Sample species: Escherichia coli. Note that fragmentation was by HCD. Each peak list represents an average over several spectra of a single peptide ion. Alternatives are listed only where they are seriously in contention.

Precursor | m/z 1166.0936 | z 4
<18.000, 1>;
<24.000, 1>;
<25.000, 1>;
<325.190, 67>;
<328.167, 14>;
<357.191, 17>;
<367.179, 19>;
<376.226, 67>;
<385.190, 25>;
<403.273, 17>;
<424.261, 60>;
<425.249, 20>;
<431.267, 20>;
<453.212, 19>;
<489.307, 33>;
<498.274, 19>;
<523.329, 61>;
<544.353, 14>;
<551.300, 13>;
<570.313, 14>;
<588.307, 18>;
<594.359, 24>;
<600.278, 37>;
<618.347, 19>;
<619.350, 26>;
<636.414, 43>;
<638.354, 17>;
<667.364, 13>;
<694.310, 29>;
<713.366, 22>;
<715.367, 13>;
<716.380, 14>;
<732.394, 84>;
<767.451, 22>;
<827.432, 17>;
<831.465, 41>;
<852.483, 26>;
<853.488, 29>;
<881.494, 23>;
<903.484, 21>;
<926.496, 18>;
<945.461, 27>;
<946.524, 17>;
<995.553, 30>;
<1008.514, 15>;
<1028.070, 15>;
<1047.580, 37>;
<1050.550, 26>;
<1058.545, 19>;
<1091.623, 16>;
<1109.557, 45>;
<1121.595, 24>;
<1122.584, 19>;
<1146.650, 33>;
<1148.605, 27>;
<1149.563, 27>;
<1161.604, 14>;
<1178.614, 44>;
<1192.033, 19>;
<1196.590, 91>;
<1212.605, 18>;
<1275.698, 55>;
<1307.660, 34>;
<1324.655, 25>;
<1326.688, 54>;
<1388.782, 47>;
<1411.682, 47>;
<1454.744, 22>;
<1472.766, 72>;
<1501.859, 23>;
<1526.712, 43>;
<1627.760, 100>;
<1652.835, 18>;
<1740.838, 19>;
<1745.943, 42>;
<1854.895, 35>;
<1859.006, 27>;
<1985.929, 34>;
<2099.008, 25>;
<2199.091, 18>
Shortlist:
1. FIGILTEEFAGFFPTWLAPVQVVIMNITDSQSDYVNELTQK, high, 99%
PTMs: none | Molecular formula: C217H326N48O64S | Monoisotopic mass: 4660.3451 Da | Backbone bonds with an ion: 22 of 40
Interpreted peaks: int. PVQ at 325.190, int. PTW-H2O at 367.179, y3 at 376.226, int. PTW at 385.190, a4 at 403.273, int. PVQV at 424.261, b4 at 431.267, y4 at 489.307, int. PTWL at 498.274, int. PVQVV at 523.329, b5 at 544.353, y5 at 618.347, int. PVQVVI at 636.414, y6-NH3 at 715.367, y6 at 732.394, y7 at 831.465, b8 at 903.484, b9 at 1050.550, y9 at 1109.557, b10 at 1121.595, b10+i at 1122.584, p-H2O^4 at 1161.604, b11 at 1178.614, y10 at 1196.590, b12-H2O at 1307.660, y11 at 1324.655, y12 at 1411.682, b13-H2O at 1454.744, b13 at 1472.766, y13 at 1526.712, y14 at 1627.760, b15-H2O at 1652.835, y15 at 1740.838, y16 at 1854.895, y17 at 1985.929, y18 at 2099.008